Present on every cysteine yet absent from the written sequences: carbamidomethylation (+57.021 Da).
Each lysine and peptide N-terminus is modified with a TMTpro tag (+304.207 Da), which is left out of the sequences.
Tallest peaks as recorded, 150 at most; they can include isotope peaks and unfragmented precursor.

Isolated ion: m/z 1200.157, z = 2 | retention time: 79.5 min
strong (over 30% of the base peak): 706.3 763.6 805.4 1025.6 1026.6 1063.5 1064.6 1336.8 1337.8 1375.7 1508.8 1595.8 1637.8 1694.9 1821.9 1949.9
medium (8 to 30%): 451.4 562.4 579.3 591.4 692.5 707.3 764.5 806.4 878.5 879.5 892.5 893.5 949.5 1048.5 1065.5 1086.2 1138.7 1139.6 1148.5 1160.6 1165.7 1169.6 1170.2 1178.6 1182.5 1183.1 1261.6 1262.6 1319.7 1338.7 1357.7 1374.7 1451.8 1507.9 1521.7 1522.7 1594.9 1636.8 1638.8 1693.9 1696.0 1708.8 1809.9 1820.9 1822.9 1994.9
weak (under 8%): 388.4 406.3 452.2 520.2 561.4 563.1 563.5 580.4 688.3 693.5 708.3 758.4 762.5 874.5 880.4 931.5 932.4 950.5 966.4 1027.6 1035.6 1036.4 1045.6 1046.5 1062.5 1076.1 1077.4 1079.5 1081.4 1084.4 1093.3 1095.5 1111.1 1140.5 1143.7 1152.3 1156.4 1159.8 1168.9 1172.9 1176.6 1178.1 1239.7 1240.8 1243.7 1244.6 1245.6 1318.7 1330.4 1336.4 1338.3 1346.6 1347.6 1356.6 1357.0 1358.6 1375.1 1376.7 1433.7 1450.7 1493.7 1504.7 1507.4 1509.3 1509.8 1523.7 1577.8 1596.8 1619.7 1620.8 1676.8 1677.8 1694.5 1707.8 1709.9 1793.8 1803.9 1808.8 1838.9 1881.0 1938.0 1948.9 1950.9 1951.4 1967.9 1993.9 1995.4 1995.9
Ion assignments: 451.4 y1 +K, 579.3 y2 +Q, 692.5 y3 +I, 763.6 y4 +A, 878.5 y5 +D, 1025.6 y6 +F, 1138.7 y7 +L, 1239.7 y8 +T, 1336.8 y9 +P, 1450.7 y10 +N, 1507.9 y11 +G, 1594.9 y12 +S, 1693.9 y13 +V, 1993.9 y17, 406.3 b1 +T, 520.2 b3 +GG, 591.4 b4 +A, 706.3 b5 +D, 805.4 b6 +V, 892.5 b7 +S, 949.5 b8 +G, 1063.5 b9 +N, 1160.6 b10 +P, 1261.6 b11 +T, 1374.7 b12 +L, 1521.7 b13 +F, 1636.8 b14 +D, 1707.8 b15 +A, 1820.9 b16 +I, 1948.9 b17 +Q, 561.4 y2-H2O, 562.4 y2-NH3, 1318.7 y9-H2O, 1319.7 y9-NH3, 1433.7 y10-NH3, 1577.8 y12-NH3, 1676.8 y13-NH3, 688.3 b5-H2O, 874.5 b7-H2O, 931.5 b8-H2O, 1045.6 b9-H2O, 1046.5 b9-NH3, 1243.7 b11-H2O, 1356.6 b12-H2O, 1357.7 b12-NH3, 1504.7 b13-NH3, 1619.7 b14-NH3, 1803.9 b16-NH3, 452.2 y1+i, 580.4 y2+i, 693.5 y3+i, 707.3 b5+i, 764.5 y4+i, 806.4 b6+i, 893.5 b7+i, 932.4 b8-H2O+i, 950.5 b8+i, 1064.6 b9+i, 1358.6 b12-NH3+i, 1620.8 b14-NH3+i, 1677.8 y13-NH3+i
Best hit: TGGADVSGNPTLFDAIQK 99%
PTMs: only the fixed ones | Formula: C93[13C]14H173N23[15N]4O34 | Calculated mass: 2398.2989 Da | Explained intensity: 49% | Backbone bonds with an ion: 16 of 17 | Measured neutral mass: 2398.299 Da | Order taken from the database: none

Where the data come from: Derived from Streptomyces formicae. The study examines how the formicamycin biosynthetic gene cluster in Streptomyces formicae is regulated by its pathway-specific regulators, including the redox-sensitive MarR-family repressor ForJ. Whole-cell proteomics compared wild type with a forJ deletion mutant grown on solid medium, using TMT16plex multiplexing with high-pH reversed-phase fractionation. Recorded for this sample: material: whole-cell biomass; medium: SFM agar; time: 5 days growth. The sample was digested using trypsin. Spectra from Orbitrap Eclipse, fragmentation method CID. The fragment scans are low resolution (about ±0.5 m/z).